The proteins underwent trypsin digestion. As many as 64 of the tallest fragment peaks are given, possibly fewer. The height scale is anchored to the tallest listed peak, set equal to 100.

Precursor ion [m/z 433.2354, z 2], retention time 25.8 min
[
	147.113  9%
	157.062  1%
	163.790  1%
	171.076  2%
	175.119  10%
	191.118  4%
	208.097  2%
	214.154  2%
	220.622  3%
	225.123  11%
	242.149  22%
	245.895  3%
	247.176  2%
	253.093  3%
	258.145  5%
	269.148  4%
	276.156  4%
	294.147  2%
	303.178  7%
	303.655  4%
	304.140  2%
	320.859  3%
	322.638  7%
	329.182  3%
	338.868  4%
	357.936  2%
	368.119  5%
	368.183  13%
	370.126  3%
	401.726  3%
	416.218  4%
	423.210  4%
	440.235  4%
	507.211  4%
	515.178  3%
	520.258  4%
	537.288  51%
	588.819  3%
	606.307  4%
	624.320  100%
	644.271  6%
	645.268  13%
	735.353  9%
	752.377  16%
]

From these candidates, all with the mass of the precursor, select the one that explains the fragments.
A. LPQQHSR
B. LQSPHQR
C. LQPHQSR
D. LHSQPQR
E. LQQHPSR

Candidate B: LQSPHQR.

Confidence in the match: high
Marked peaks:
y1: 175.119
y2: 303.178
y3: 440.235
y4: 537.288
y4++: 269.148
y5: 624.320
y6: 752.377
b2: 242.149
b3: 329.182
y3-NH3: 423.210
y4-NH3: 520.258
y5-H2O: 606.307
y5-H2O++: 303.655
y6-NH3: 735.353
y6-NH3++: 368.183
b2-NH3: 225.123
a2: 214.154